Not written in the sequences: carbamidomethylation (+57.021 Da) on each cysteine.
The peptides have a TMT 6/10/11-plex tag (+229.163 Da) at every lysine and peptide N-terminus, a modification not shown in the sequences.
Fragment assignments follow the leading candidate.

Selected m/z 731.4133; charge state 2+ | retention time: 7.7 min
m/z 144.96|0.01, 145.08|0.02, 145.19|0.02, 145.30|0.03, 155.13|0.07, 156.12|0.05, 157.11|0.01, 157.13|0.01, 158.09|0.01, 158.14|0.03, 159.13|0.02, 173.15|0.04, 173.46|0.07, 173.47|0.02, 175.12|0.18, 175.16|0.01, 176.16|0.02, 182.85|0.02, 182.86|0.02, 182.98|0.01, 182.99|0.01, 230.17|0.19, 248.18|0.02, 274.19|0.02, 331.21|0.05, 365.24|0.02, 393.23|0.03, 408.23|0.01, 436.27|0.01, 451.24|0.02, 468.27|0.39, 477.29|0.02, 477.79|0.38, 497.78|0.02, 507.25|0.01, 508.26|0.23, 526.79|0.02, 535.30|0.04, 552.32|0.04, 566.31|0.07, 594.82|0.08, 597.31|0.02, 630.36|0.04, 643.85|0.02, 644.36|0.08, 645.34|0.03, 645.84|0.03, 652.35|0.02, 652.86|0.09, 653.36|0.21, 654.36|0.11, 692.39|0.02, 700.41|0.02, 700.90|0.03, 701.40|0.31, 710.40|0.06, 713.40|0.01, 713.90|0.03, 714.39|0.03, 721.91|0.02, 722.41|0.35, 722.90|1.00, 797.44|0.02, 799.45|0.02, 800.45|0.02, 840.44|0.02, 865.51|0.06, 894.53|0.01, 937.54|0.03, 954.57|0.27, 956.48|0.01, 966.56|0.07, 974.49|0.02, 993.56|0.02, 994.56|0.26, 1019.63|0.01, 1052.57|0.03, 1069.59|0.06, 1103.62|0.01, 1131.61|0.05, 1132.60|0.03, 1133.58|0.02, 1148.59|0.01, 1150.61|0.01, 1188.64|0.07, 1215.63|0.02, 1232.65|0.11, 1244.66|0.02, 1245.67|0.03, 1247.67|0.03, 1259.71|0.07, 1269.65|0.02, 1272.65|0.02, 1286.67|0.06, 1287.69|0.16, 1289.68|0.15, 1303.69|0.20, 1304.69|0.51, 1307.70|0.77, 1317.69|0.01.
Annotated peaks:
mz,ion
175.12,y1
274.19,y2
331.21,y3
468.27,y4
597.31,y5
954.57,y6
477.79,y6^2+
1069.59,y7
535.30,y7^2+
393.23,b1
508.26,b2
865.51,b3
994.56,b4
497.78,b4^2+
1131.61,b5
566.31,b5^2+
1188.64,b6
594.82,b6^2+
644.36,b7^2+
157.11,y1-H2O
158.09,y1-NH3
451.24,y4-NH3
937.54,y6-NH3
1052.57,y7-NH3
526.79,y7-NH3^2+
365.24,a1
966.56,a4
1103.62,a5
722.41,parent-H2O^2+
722.90,parent-NH3^2+
230.17,cleaved tag
Proposed sequence: YDKEHGVR
ID confidence: 99%
Modifications: only the fixed ones
Chemical formula: C59[13C]8H106N16[15N]2O18
Precursor error: -1.4 ppm
Backbone bonds with an ion: 7 of 7
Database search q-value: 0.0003
Protein: Phosphomannomutase (CTHT_0053830, G0SBJ8)
Taxon: Chaetomium thermophilum
Order not shown by the fragments: none

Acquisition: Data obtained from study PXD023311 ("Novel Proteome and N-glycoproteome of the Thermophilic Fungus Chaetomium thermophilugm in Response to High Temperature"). Organism(s): Thermochaetoides thermophila. The sample: strain: CGMCC 3.17990; material: mycelium; medium: CCM medium; time: 3 days growth; temperature: 30, 50 and 55 °C mixed in one TMT set; fraction: 18. Proteolysis was carried out with trypsin. Spectra were recorded on Q Exactive Plus using HCD fragmentation.